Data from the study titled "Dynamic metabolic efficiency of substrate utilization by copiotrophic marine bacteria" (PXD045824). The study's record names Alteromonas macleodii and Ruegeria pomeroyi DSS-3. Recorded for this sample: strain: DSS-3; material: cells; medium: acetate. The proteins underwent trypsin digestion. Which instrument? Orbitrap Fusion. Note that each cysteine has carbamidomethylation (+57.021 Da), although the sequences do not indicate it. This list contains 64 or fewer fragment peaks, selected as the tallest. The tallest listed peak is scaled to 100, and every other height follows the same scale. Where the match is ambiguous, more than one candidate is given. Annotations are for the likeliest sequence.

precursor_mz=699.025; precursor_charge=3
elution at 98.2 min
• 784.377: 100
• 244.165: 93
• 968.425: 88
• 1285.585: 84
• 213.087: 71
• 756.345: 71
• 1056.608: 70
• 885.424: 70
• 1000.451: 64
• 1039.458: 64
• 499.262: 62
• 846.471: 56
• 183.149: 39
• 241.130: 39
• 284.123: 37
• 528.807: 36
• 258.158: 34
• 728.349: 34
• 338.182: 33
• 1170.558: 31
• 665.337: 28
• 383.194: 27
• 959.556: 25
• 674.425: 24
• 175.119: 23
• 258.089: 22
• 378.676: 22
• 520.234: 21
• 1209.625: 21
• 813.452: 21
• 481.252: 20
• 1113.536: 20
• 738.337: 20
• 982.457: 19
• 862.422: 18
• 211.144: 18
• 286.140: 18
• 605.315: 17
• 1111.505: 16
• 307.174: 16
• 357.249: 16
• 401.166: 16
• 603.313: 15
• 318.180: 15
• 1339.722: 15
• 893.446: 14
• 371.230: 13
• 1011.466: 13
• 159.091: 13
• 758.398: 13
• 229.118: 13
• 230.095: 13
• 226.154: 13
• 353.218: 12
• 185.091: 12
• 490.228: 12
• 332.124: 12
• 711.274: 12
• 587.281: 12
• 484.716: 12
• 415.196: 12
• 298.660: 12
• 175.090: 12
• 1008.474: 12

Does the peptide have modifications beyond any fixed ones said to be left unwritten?
No.

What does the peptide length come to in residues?
Its length is 20 residues.

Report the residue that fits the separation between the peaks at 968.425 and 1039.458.
They sit 71.033 apart, and that matches alanine (A) (residue mass 71.037).

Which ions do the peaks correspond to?
244.165 (y2), 968.425 (b9), 213.087 (internal PD), 756.345 (b7), 1056.608 (y10), 1039.458 (b10), 499.262 (b5), 846.471 (y8), 183.149 (internal PL-CO), 241.130 (b2-NH3), 284.123 (internal PDA), 528.807 (y10²⁺), 258.158 (b2), 728.349 (a7), 338.182 (b3-NH3), 383.194 (internal PLGD), 959.556 (y9), 674.425 (y6), 258.089 (internal PC), 378.676 (b7²⁺), 520.234 (b10²⁺), 481.252 (b5-H2O), 738.337 (b7-H2O), 862.422 (y17-NH3²⁺), 211.144 (internal PL), 286.140 (internal LGD), 357.249 (y3), 318.180 (internal GFL), 1339.722 (y13), 1011.466 (a10), 230.095 (internal PC-CO), 226.154 (y2-H2O), 185.091 (internal SP), 587.281 (internal PLGDGF), 484.716 (b9²⁺), 298.660 (b6²⁺)

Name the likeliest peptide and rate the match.
TRPGSPCPDAPLGDGFLLPK (0.99)